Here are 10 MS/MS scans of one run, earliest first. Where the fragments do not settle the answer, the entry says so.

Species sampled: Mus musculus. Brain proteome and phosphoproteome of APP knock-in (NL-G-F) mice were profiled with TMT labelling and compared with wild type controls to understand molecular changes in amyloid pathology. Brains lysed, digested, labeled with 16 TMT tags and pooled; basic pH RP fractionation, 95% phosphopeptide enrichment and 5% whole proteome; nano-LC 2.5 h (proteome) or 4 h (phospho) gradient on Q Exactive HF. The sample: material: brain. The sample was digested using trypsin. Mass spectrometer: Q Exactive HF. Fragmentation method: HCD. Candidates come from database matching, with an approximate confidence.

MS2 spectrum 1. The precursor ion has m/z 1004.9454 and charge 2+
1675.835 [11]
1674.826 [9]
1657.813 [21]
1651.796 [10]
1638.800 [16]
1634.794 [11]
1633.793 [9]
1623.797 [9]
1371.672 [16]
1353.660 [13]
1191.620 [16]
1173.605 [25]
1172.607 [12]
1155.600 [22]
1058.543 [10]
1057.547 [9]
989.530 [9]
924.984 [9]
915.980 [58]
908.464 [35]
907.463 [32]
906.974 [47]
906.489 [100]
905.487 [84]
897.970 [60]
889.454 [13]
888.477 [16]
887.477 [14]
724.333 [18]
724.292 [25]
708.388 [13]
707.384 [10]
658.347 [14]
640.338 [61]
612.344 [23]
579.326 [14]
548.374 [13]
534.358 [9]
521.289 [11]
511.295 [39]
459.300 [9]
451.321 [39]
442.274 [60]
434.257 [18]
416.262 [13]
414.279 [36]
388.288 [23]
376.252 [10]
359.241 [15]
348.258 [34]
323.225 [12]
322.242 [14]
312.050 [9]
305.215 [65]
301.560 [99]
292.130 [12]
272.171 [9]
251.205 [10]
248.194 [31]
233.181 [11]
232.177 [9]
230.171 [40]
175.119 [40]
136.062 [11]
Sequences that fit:
- [TMTpro]-HS[Phospho]EPST[Phospho]PTQYGALR as its M+1 isotope (0.70)
- [TMTpro]-HS[Phospho]EPS[Phospho]TPTQYGALR as its M+1 isotope (0.10)
- [TMTpro]-HSEPS[Phospho]T[Phospho]PTQYGALR as its M+1 isotope (0.05)
These differ only in where the modification sits.
Protein match: Disks large-associated protein 2 (Dlgap2, Q8BJ42)
What each peak is, taking the likeliest candidate: 175.12 is y1, 359.24 is y3, 416.26 is y4, 579.33 is y5, 707.38 is y6, 905.49 is y8, 442.27 is b1, 887.48 is y8-18, 1172.61 is y11-98, 511.30 is b2-98, 640.34 is b3-98, 414.28 is a1, 292.13 is int(YGA), 305.22 is intact tag, 708.39 is y6 iso1, 888.48 is y8-18 iso1, 906.49 is y8 iso1, 1173.61 is y11-98 iso1

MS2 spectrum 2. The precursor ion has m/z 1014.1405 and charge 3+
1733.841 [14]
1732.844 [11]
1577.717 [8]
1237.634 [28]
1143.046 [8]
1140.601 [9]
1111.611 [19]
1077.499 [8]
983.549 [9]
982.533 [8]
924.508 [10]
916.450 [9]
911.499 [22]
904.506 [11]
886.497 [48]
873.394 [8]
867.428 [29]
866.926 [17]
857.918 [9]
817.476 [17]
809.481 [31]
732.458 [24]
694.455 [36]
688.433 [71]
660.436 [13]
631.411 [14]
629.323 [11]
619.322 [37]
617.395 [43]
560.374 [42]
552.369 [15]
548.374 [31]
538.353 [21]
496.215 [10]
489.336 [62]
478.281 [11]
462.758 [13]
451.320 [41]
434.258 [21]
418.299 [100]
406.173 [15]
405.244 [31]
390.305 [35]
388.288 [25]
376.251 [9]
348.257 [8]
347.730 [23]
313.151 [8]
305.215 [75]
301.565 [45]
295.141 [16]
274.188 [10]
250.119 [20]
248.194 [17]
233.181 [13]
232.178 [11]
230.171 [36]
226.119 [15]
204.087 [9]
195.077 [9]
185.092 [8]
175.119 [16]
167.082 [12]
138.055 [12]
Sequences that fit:
- [TMTpro]-LAAGAES[Phospho]PQPASGNS[Phospho]PSEDDRSK[TMTpro] as its M+1 isotope (0.75)
- [TMTpro]-LAAGAES[Phospho]PQPAS[Phospho]GNSPSEDDRSK[TMTpro] as its M+1 isotope (0.20)
These differ only in where the modification sits.
Protein match: Protein kinase C epsilon type (Prkce, P16054)
What each peak is, taking the likeliest candidate: 451.32 is y1, 538.35 is y2, 694.46 is y3, 347.73 is y3^2+, 809.48 is y4, 405.24 is y4^2+, 924.51 is y5, 462.76 is y5^2+, 1237.63 is y8, 619.32 is y8^2+, 418.30 is b1, 489.34 is b2, 560.37 is b3, 617.40 is b4, 688.43 is b5, 817.48 is b6, 1732.84 is y14-98, 866.93 is y14-98^2+, 886.50 is b7-98, 983.55 is b8-98, 1111.61 is b9-98, 390.31 is a1, 660.44 is a5, 167.08 is int(PS-18), 185.09 is int(PS), 226.12 is int(PQ), 313.15 is int(PASG), 305.22 is intact tag, 867.43 is y14-98^2+ iso1, 1733.84 is y14-98 iso1

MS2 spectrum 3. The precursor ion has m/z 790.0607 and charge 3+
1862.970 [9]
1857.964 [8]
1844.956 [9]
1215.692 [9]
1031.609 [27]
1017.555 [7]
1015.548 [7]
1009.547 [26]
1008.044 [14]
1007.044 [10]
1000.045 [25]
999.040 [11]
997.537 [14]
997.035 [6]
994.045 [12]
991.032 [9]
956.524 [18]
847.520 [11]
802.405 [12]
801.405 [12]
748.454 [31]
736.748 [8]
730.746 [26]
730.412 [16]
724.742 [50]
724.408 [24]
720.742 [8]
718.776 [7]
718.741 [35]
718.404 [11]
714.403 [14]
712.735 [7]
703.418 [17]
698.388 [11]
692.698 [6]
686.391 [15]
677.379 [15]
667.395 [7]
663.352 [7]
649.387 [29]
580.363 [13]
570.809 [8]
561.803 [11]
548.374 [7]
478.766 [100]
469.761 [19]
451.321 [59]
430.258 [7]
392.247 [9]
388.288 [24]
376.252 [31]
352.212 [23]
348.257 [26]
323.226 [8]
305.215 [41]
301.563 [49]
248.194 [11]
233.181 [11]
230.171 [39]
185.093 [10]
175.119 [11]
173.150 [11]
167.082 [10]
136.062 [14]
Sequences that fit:
- [TMTpro]-AGGGRPSS[Phospho]PSPSVVS[Phospho]EK[TMTpro] as its M+1 isotope (0.85)
- [TMTpro]-AGGGRPS[Phospho]SPSPSVVS[Phospho]EK[TMTpro] as its M+1 isotope (0.10)
These differ only in where the modification sits.
Protein match: Calcium-dependent secretion activator 1 (Cadps, Q80TJ1) | Residues the ladder does not order: G2-R5, P6-S15
What each peak is, taking the likeliest candidate: 451.32 is y1, 580.36 is y2, 376.25 is b1, 703.42 is b5, 352.21 is b5^2+, 649.39 is y3-98, 748.45 is y4-98, 847.52 is y5-98, 1031.61 is y7-98, 1215.69 is y9-98, 686.39 is b5-17, 956.52 is b8-98, 478.77 is b8-98^2+, 570.81 is b10-98^2+, 348.26 is a1, 305.22 is intact tag

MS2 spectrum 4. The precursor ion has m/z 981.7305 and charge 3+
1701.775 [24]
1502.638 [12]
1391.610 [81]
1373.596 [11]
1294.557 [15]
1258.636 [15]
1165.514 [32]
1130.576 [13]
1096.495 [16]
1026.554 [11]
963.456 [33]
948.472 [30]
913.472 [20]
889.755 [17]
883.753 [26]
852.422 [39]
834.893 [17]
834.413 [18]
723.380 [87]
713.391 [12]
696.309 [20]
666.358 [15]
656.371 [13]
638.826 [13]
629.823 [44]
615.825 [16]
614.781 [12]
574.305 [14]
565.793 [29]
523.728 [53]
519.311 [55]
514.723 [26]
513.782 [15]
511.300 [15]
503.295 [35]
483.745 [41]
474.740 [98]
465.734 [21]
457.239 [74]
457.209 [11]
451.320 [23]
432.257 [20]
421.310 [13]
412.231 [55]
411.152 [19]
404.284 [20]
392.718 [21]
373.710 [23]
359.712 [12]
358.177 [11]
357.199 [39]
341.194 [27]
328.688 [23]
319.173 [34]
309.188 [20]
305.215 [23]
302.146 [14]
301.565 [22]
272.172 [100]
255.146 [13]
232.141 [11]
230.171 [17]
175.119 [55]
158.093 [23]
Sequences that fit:
- [TMTpro]-S[Phospho]RSESDLS[Phospho]QPES[Phospho]DEEGYALSGR (0.55)
- [TMTpro]-SRS[Phospho]ESDLS[Phospho]QPES[Phospho]DEEGYALSGR (0.40)
These differ only in where the modification sits.
Protein match: HECT-type E3 ubiquitin transferase (Herc1, E9PZP8)
What each peak is, taking the likeliest candidate: 175.12 is y1, 232.14 is y2, 319.17 is y3, 432.26 is y4, 503.30 is y5, 666.36 is y6, 723.38 is y7, 852.42 is y8, 1096.50 is y10, 358.18 is b3^2+, 523.73 is b6^2+, 158.09 is y1-17, 302.15 is y3-17, 834.41 is y8-18, 963.46 is y9-18, 1165.51 is y11-98, 1294.56 is y12-98, 1391.61 is y13-98, 696.31 is y13-98^2+, 309.19 is b3-98^2+, 373.71 is b4-98^2+, 457.21 is b5-18^2+, 948.47 is b6-98, 474.74 is b6-98^2+, 514.72 is b6-18^2+, 614.78 is b8-98^2+, 305.22 is intact tag

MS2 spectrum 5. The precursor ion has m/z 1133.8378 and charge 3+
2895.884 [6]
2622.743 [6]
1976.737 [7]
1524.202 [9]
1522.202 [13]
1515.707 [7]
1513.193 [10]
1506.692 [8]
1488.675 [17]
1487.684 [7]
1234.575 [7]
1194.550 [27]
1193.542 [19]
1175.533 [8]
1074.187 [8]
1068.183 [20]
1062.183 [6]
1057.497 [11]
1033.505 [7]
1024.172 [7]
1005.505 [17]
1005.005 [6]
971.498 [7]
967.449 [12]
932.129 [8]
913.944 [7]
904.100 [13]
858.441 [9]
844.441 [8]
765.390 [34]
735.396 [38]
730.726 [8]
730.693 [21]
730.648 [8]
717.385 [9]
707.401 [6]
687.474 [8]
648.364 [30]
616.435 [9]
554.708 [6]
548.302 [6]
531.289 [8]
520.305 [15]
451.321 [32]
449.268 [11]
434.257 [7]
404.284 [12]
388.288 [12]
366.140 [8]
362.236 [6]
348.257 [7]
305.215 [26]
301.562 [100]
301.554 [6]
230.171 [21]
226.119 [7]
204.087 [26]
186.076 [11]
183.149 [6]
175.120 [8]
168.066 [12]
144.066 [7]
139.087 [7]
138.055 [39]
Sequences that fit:
- [TMTpro]-GSAQSPQET[Phospho]GEISRPQS[Phospho]PESDRDIFGAS as its M+2 isotope (0.55)
- [TMTpro]-GSAQSPQETGEIS[Phospho]RPQS[Phospho]PESDRDIFGAS as its M+2 isotope (0.20)
- [TMTpro]-GSAQS[Phospho]PQETGEISRPQS[Phospho]PESDRDIFGAS as its M+2 isotope (0.10)
- [TMTpro]-GSAQSPQET[Phospho]GEIS[Phospho]RPQSPESDRDIFGAS as its M+2 isotope (0.05)
These differ only in where the modification sits.
Protein match: Voltage-gated delayed rectifier potassium channel KCNH1 (Kcnh1, Q60603)
What each peak is, taking the likeliest candidate: 765.39 is y7, 967.45 is y9, 1193.54 is y11, 362.24 is b1, 449.27 is b2, 520.31 is b3, 648.36 is b4, 735.40 is b5, 1175.53 is y11-18, 1487.68 is y14-98, 717.39 is b5-18, 707.40 is a5, 305.22 is intact tag, 1194.55 is y11 iso1, 1488.68 is y14-98 iso1

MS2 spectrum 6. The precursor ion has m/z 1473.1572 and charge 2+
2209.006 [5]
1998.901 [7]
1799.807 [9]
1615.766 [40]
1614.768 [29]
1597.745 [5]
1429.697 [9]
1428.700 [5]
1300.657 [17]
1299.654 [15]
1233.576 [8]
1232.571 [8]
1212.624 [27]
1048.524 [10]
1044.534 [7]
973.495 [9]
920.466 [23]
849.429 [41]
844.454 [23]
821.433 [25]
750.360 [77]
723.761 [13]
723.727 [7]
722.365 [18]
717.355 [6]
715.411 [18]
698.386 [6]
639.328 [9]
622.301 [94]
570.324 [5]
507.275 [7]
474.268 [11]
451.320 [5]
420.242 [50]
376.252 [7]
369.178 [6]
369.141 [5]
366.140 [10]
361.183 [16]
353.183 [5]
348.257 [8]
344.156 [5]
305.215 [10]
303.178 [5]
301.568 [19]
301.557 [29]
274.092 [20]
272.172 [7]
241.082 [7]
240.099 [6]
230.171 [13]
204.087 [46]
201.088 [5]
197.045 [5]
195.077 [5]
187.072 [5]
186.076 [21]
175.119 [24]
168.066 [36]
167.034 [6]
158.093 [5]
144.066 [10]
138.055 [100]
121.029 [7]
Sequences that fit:
- [TMTpro]-DSDQVAQS[Phospho]DGEESPAAEEQLLGER as its M+1 isotope (0.99)
Protein match: Protein transport protein Sec31A (Sec31a, Q3UPL0) | Residues the ladder does not order: S8-D9, G10-E11, P14-A15, Q19-L20, G22-E23
What each peak is: 175.12 is y1, 361.18 is y3, 474.27 is y4, 715.41 is y6, 844.45 is y7, 973.50 is y8, 1044.53 is y9, 1212.62 is y11, 1299.65 is y12, 1428.70 is y13, 1614.77 is y15, 420.24 is b1, 507.28 is b2, 622.30 is b3, 750.36 is b4, 849.43 is b5, 920.47 is b6, 1048.52 is b7, 158.09 is y1-17, 344.16 is y3-17, 570.32 is y5-17, 698.39 is y6-17, 1597.75 is y15-17, 1232.57 is b9-98, 722.37 is a4, 821.43 is a5, 187.07 is int(GE), 201.09 is int(AE), 369.18 is int(PAAE), 305.22 is intact tag, 1233.58 is b9-98 iso1, 1300.66 is y12 iso1, 1429.70 is y13 iso1, 1615.77 is y15 iso1

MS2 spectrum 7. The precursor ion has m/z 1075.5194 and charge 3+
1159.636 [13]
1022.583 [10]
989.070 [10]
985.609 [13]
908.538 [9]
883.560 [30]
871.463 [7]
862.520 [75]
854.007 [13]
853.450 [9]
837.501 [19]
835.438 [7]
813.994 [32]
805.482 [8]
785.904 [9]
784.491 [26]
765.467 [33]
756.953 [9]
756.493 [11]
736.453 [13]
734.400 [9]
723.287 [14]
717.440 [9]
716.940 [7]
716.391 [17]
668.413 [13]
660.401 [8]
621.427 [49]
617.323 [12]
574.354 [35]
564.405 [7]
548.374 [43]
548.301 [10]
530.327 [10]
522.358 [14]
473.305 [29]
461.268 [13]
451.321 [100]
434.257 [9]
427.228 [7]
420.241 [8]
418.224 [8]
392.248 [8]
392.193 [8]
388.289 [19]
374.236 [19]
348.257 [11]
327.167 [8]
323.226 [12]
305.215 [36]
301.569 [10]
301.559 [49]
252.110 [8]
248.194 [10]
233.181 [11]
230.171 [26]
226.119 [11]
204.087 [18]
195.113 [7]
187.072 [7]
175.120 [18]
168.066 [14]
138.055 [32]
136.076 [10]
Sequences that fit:
- [TMTpro]-SS[Phospho]SSVHLM[Oxidation]EPQT[Phospho]TVVHNATDGIK[TMTpro] as its M+2 isotope (0.20)
- [TMTpro]-SS[Phospho]SSVHLM[Oxidation]EPQTT[Phospho]VVHNATDGIK[TMTpro] as its M+2 isotope (0.15)
- [TMTpro]-SSS[Phospho]SVHLM[Oxidation]EPQT[Phospho]TVVHNATDGIK[TMTpro] as its M+2 isotope (0.15)
- [TMTpro]-SSS[Phospho]SVHLM[Oxidation]EPQTT[Phospho]VVHNATDGIK[TMTpro] as its M+2 isotope (0.10)
These differ only in where the modification sits.
What each peak is, taking the likeliest candidate: 451.32 is y1, 564.41 is y2, 621.43 is y3, 736.45 is y4, 837.50 is y5, 908.54 is y6, 1022.58 is y7, 1159.64 is y8, 392.25 is b1, 461.27 is b2-98, 548.30 is b3-98, 734.40 is b5-98, 871.46 is b6-98, 305.22 is intact tag

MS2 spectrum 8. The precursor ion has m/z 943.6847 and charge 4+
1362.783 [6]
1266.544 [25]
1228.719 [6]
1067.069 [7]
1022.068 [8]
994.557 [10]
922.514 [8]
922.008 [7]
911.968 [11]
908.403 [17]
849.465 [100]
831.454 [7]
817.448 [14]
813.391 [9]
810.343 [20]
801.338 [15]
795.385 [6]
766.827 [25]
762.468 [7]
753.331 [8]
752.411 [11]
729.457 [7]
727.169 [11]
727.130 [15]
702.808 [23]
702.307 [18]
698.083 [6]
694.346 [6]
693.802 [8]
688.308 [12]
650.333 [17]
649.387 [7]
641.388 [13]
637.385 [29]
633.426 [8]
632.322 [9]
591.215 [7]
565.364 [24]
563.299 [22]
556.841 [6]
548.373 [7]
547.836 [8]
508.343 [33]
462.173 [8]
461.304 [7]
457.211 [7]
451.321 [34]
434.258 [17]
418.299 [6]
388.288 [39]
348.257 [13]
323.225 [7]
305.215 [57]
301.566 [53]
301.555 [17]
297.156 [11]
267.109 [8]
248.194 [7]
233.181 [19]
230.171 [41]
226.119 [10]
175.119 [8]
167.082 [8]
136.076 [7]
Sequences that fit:
- [TMTpro]-EESYES[Phospho]S[Phospho]GEHESLTMESLK[TMTpro]PDEGK[TMTpro] as its M+1 isotope (0.70)
- [TMTpro]-EESYES[Phospho]SGEHES[Phospho]LTMESLK[TMTpro]PDEGK[TMTpro] as its M+1 isotope (0.10)
- [TMTpro]-EESYESS[Phospho]GEHES[Phospho]LTMESLK[TMTpro]PDEGK[TMTpro] as its M+1 isotope (0.05)
These differ only in where the modification sits.
Protein match: Microtubule-associated protein 2 (Map2, P20357)
What each peak is, taking the likeliest candidate: 451.32 is y1, 508.34 is y2, 637.39 is y3, 752.41 is y4, 849.47 is y5, 641.39 is y6^2+, 922.01 is y11^2+, 1022.07 is y13^2+, 434.26 is b1, 563.30 is b2, 650.33 is b3, 813.39 is b4, 831.45 is y5-18, 632.32 is b3-18, 795.39 is b4-18, 633.43 is int(SLK[TMTpro]), 762.47 is int(ESLK[TMTpro]), 136.08 is imm(Y), 305.22 is intact tag, 922.51 is y11^2+ iso1

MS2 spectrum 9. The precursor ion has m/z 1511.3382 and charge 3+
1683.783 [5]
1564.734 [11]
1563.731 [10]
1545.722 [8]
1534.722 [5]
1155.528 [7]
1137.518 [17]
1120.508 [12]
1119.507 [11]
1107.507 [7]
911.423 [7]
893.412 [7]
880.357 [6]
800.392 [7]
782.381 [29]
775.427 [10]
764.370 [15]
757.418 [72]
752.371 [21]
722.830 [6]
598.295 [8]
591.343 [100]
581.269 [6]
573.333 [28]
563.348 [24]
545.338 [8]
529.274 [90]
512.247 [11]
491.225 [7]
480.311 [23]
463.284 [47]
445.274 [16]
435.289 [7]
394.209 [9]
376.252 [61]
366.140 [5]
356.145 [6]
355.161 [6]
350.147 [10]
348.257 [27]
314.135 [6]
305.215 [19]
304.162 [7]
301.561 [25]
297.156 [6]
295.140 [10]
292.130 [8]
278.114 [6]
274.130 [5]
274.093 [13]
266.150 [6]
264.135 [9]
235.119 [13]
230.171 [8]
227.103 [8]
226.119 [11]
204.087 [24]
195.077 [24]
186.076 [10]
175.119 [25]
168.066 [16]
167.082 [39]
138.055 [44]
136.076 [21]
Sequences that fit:
- [TMTpro]-ASQPS[Phospho]PPAQEAGYSTLAQSYTPDHPSELPEEPSS[Phospho]PQER as its M+2 isotope (0.75)
What each peak is: 175.12 is y1, 304.16 is y2, 529.27 is y4, 880.36 is y7, 376.25 is b1, 463.28 is b2, 591.34 is b3, 512.25 is y4-17, 598.30 is y5-98, 782.38 is y7-98, 911.42 is y8-98, 1137.52 is y10-98, 1563.73 is y14-98, 445.27 is b2-18, 573.33 is b3-18, 757.42 is b5-98, 348.26 is a1, 435.29 is a2, 563.35 is a3, 226.12 is int(QP), 227.10 is int(PE), 235.12 is int(HP), 266.15 is int(PPA), 292.13 is int(AGY), 297.16 is int(PAQ), 314.14 is int(TPD), 350.15 is int(PDH), 355.16 is int(PQE), 356.15 is int(PEE), 394.21 is int(PPAQ), 136.08 is imm(Y), 305.22 is intact tag, 1564.73 is y14-98 iso1

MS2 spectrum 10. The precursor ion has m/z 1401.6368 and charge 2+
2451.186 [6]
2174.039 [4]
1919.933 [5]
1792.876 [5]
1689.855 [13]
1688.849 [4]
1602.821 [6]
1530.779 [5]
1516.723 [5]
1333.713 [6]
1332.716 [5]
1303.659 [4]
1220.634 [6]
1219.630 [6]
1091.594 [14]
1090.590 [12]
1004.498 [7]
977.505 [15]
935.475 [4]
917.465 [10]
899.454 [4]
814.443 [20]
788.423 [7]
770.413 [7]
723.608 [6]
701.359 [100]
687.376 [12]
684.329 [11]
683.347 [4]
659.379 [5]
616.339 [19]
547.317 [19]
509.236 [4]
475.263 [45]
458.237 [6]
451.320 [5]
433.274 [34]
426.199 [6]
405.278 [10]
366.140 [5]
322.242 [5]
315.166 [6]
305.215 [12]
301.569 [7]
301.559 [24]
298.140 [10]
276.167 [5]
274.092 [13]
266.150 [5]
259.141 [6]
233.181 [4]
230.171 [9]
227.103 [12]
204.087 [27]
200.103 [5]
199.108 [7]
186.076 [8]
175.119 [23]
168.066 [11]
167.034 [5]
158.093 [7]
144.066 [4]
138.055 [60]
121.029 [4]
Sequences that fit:
- [TMTpro]-QNS[Phospho]ATESAES[Phospho]IEIYIPEAQTR as its M+1 isotope (0.80)
- [TMTpro]-QNSAT[Phospho]ESAES[Phospho]IEIYIPEAQTR as its M+1 isotope (0.10)
- [TMTpro]-QNSATES[Phospho]AES[Phospho]IEIYIPEAQTR as its M+1 isotope (0.05)
These differ only in where the modification sits.
Protein match: Disks large-associated protein 1 (Dlgap1, Q9D415)
What each peak is, taking the likeliest candidate: 175.12 is y1, 276.17 is y2, 475.26 is y4, 701.36 is y6, 814.44 is y7, 977.51 is y8, 1090.59 is y9, 1219.63 is y10, 1332.72 is y11, 433.27 is b1, 547.32 is b2, 158.09 is y1-17, 259.14 is y2-17, 458.24 is y4-17, 683.35 is y6-18, 684.33 is y6-17, 1530.78 is y13-98, 1688.85 is y15-98, 616.34 is b3-98, 687.38 is b4-98, 788.42 is b5-98, 917.47 is b6-98, 1004.50 is b7-98, 405.28 is a1, 199.11 is int(PE-28), 200.10 is int(AQ), 227.10 is int(PE), 298.14 is int(PEA), 426.20 is int(PEAQ), 305.22 is intact tag, 1091.59 is y9 iso1, 1220.63 is y10 iso1, 1333.71 is y11 iso1, 1689.86 is y15-98 iso1